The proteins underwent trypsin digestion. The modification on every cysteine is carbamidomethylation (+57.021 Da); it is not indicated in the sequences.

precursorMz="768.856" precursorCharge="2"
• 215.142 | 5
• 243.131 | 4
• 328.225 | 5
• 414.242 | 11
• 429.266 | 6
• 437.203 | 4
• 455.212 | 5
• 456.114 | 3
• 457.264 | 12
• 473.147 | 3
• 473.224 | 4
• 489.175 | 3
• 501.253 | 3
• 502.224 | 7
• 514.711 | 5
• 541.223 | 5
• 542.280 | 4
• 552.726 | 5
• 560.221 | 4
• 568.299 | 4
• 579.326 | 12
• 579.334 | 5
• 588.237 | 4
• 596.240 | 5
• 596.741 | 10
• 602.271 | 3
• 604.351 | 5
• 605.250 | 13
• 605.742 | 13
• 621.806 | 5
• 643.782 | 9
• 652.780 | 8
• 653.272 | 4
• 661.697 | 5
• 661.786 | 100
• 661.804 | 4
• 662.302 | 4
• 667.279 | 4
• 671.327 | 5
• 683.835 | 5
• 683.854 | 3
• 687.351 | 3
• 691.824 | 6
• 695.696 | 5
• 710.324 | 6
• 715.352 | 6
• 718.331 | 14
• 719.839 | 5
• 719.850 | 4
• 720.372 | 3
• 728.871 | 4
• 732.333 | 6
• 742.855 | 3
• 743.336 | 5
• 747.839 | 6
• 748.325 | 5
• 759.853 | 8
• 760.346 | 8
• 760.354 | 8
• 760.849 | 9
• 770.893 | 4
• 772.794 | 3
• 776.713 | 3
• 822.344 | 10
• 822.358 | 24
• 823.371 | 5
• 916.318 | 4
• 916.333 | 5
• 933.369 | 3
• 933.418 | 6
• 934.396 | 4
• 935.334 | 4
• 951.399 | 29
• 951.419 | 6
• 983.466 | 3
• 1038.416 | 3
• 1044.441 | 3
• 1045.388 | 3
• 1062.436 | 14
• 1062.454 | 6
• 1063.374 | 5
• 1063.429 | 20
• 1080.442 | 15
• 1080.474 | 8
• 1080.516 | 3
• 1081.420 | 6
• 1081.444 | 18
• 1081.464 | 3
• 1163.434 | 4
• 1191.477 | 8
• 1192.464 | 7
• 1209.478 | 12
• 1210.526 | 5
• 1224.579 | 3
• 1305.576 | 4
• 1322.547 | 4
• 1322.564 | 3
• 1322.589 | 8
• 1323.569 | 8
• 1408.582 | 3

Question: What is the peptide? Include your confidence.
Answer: TLLEEEY(+79.97)FREK, high

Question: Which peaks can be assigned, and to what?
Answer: 579.326: y4, 822.358: y5, 951.399: y6, 1080.442: y7, 1209.478: y8, 605.250: y8^2, 1322.564: y9, 661.786: y9^2, 718.331: y10^2, 215.142: b2, 328.225: b3, 457.264: b4, 715.352: b6, 414.242: y3-18, 933.369: y6-18, 1062.436: y7-18, 1063.429: y7-17, 1191.477: y8-18, 1192.464: y8-17, 596.240: y8-18^2, 596.741: y8-17^2, 652.780: y9-18^2, 653.272: y9-17^2, 568.299: b5-18, 719.850: parent-98^2, 759.853: parent-18^2, 760.346: parent-17^2, 760.354: parent-18^2 13C, 760.849: parent-18^2 13C2

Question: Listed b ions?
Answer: b2, b3, b4 and b6.

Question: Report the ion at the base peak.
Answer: Ion y9^2 is the peak at m/z 661.786: the last 9 residues (LEEEYFREK), charge 2+.